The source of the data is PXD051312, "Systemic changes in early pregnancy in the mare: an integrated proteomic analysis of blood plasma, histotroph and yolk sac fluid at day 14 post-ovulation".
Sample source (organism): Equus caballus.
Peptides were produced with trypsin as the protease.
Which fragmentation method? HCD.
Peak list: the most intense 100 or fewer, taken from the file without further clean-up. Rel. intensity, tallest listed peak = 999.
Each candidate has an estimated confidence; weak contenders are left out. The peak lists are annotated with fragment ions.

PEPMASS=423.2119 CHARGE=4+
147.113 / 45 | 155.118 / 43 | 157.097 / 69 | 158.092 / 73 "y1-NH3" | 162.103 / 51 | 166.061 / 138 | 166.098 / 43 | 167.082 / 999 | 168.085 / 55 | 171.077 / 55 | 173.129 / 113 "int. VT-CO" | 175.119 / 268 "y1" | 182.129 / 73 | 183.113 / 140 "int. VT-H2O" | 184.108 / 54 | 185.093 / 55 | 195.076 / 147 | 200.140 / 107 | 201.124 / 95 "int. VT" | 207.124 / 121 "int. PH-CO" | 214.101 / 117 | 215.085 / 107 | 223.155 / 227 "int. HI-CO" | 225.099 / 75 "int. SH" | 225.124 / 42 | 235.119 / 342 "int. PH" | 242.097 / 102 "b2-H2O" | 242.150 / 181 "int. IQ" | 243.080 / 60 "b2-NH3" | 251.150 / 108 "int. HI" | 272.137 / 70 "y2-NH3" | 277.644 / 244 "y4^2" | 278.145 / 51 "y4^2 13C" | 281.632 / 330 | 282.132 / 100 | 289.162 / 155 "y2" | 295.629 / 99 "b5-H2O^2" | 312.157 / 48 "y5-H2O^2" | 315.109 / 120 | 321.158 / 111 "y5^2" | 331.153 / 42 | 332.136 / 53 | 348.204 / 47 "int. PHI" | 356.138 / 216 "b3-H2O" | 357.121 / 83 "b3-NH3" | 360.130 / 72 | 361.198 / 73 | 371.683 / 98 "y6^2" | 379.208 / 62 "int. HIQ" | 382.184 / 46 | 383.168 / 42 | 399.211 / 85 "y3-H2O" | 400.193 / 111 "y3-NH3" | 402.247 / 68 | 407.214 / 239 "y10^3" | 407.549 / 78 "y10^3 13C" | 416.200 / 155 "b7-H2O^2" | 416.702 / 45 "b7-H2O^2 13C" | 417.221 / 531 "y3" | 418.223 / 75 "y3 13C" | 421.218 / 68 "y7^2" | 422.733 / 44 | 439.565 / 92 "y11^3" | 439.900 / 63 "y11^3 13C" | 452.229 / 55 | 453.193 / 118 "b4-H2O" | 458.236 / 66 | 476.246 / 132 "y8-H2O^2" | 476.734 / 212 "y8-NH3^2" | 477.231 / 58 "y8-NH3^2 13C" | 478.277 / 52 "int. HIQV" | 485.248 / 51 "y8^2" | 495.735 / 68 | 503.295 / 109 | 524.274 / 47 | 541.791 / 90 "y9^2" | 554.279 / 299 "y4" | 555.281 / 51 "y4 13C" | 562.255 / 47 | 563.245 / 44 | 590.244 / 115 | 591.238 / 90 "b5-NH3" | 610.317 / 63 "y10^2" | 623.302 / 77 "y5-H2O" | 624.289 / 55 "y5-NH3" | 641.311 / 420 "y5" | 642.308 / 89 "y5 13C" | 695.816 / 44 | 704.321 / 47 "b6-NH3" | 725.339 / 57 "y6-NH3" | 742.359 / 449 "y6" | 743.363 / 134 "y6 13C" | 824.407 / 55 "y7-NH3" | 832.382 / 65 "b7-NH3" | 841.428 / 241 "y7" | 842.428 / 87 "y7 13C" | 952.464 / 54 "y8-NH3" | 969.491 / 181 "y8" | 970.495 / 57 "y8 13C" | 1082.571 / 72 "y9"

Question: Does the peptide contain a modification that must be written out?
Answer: None.

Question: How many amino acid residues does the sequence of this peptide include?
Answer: It has 14 residues.

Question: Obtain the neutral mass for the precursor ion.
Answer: 1688.818 Da, obtained as 4 × (m/z − 1.00728).

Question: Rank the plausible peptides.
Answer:
  QMNPHIQVTSHQNR [firm]

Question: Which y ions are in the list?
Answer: y1, y2, y3, y4, y5, y6, y7, y8, y9, y10 and y11.

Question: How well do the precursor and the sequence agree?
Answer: m/z (calc) = 423.2114; error = +1.2 ppm.

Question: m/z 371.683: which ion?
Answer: The peak at m/z 371.683 belongs to y6^2, i.e. the last 6 residues (TSHQNR), charge 2+.

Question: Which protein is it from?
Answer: Ubiquitin-like modifier-activating enzyme 1 (UBA1, A0A9L0SGW6), residues 498 to 511.